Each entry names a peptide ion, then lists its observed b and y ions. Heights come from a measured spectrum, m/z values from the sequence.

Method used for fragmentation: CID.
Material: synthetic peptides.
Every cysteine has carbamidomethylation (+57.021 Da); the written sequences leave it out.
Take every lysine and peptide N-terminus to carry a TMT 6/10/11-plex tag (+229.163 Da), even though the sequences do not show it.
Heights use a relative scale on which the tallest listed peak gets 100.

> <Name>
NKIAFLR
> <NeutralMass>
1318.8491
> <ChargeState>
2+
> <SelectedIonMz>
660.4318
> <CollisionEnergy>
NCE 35
ProductMz	relative abundance (%)	ion
288.203	5	y_2
344.213	7	b_1
435.271	7	y_3
443.300	47	b_4^2+
488.829	21	y_6^2+
506.309	16	y_4
516.834	100	b_5^2+
573.376	96	b_6^2+
619.393	23	y_5
701.471	20	b_2
814.555	18	b_3
885.592	19	b_4
976.651	11	y_6
1032.661	30	b_5
1145.745	59	b_6

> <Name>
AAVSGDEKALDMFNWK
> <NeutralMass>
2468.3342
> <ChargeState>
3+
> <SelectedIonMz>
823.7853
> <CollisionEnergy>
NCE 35
ProductMz	relative abundance (%)	ion
301.207	8	b_1
372.244	13	b_2
376.276	13	y_1
471.313	14	b_3
558.345	6	b_4
562.355	14	y_2
608.851	13	b_8^2+
615.366	2	b_5
644.369	22	b_9^2+
676.398	14	y_3
700.911	13	b_10^2+
730.393	52	b_6
758.425	100	b_11^2+
805.960	12	y_9^2+
859.436	10	b_7
870.481	41	y_10^2+
897.479	14	b_13^2+
927.995	3	y_11^2+
954.507	93	y_5
956.506	22	y_12^2+
1000.022	26	y_13^2+
1047.540	10	b_15^2+
1049.556	15	y_14^2+
1069.534	14	y_6
1085.074	21	y_15^2+
1182.618	7	y_7
1216.694	2	b_8
1253.655	6	y_8
1287.731	2	b_9
1515.842	2	b_11

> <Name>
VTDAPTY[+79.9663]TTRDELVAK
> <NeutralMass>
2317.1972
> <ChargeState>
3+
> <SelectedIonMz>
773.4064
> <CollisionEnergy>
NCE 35
ProductMz	relative abundance (%)	ion
329.239	6	b_1
376.276	7	y_1
430.286	3	b_2
447.313	19	y_2
530.322	4	y_7^2+
545.313	59	b_3
546.381	26	y_3
580.845	2	y_8^2+
616.350	9	b_4
631.369	2	y_9^2+
659.465	13	y_4
708.342	3	b_10^2+
713.403	1	b_5
752.884	8	y_10^2+
765.856	7	b_11^2+
788.508	12	y_5
803.408	2	y_11^2+
814.451	2	b_6
830.377	18	b_12^2+
851.934	14	y_12^2+
886.919	8	b_13^2+
887.453	100	y_13^2+
903.535	6	y_6
936.453	16	b_14^2+
944.966	5	y_14^2+
971.972	9	b_15^2+
995.490	16	y_15^2+
1057.480	1	b_7

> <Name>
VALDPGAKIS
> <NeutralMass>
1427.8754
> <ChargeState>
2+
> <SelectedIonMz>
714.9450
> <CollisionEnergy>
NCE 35
ProductMz	relative abundance (%)	ion
329.239	7	b_1
400.276	7	b_2
401.255	2	y_6^2+
513.360	8	b_3
550.829	1	y_9^2+
576.392	2	y_3
605.882	18	b_8^2+
628.387	100	b_4
647.429	2	y_4
662.424	32	b_9^2+
801.503	97	y_6
853.498	1	b_7
916.530	6	y_7
1029.614	3	y_8
1100.651	7	y_9

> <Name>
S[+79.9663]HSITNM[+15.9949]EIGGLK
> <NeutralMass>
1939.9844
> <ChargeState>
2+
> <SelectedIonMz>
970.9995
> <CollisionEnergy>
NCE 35
ProductMz	relative abundance (%)	ion
376.276	76	y_1
397.169	24	b_1
475.221	3	b_6^2+
489.360	27	y_2
496.786	4	y_7^2+
534.227	5	b_2
546.381	29	y_3
553.807	2	y_8^2+
603.403	67	y_4
604.331	25	y_9^2+
613.260	9	b_8^2+
621.260	35	b_3
660.873	7	y_10^2+
669.802	7	b_9^2+
698.312	4	b_10^2+
704.389	7	y_11^2+
716.487	100	y_5
726.823	10	b_11^2+
734.344	12	b_4
772.919	22	y_12^2+
783.365	80	b_12^2+
835.391	29	b_5
845.529	26	y_6
949.434	81	b_6
992.565	10	y_7
1096.470	6	b_7
1106.608	27	y_8
1207.655	53	y_9
1225.512	19	b_8
1320.740	13	y_10
1338.596	28	b_9
1395.618	4	b_10
1407.771	21	y_11
1452.639	10	b_11
1544.830	27	y_12
1565.723	19	b_12

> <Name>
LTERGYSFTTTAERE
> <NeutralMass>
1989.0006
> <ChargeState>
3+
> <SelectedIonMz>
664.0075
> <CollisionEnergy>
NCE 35
ProductMz	relative abundance (%)	ion
304.162	13	y_2
343.254	6	b_1
365.226	13	b_4^2+
433.204	3	y_3
444.302	6	b_2
475.269	6	b_6^2+
504.241	16	y_4
518.785	10	b_7^2+
573.345	16	b_3
592.319	16	b_8^2+
605.289	32	y_5
642.843	13	b_9^2+
693.367	6	b_10^2+
706.337	23	y_6
709.339	39	y_12^2+
729.446	6	b_4
743.891	35	b_11^2+
779.409	39	b_12^2+
807.384	29	y_7
824.384	26	y_14^2+
843.930	100	b_13^2+
954.453	10	y_8
1041.485	10	y_9
1261.570	10	y_11

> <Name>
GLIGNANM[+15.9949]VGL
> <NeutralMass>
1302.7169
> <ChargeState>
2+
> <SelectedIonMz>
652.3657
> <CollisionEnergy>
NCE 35
ProductMz	relative abundance (%)	ion
288.192	28	y_3
400.276	36	b_2
435.227	12	y_4
513.360	64	b_3
549.270	80	y_5
570.381	40	b_4
620.307	36	y_6
684.424	20	b_5
734.350	4	y_7
755.461	36	b_6
791.372	44	y_8
869.504	24	b_7
904.456	16	y_9
1016.540	100	b_8
1017.540	44	y_10
1115.608	8	b_9
1172.630	8	b_10

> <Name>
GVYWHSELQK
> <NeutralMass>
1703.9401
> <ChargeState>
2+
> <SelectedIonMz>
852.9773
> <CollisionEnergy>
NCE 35
ProductMz	relative abundance (%)	ion
287.192	21	b_1
376.276	37	y_1
386.260	40	b_2
417.250	1	y_5^2+
480.250	2	b_6^2+
485.780	8	y_6^2+
504.334	18	y_2
544.772	1	b_7^2+
549.323	68	b_3
578.819	5	y_7^2+
601.314	2	b_8^2+
617.418	50	y_3
660.351	7	y_8^2+
665.343	4	b_9^2+
709.885	8	y_9^2+
735.403	74	b_4
746.461	29	y_4
833.493	98	y_5
872.462	45	b_5
959.494	15	b_6
970.552	100	y_6
1088.536	46	b_7
1156.631	48	y_7
1201.620	31	b_8
1319.695	39	y_8
1329.679	24	b_9
1418.763	5	y_9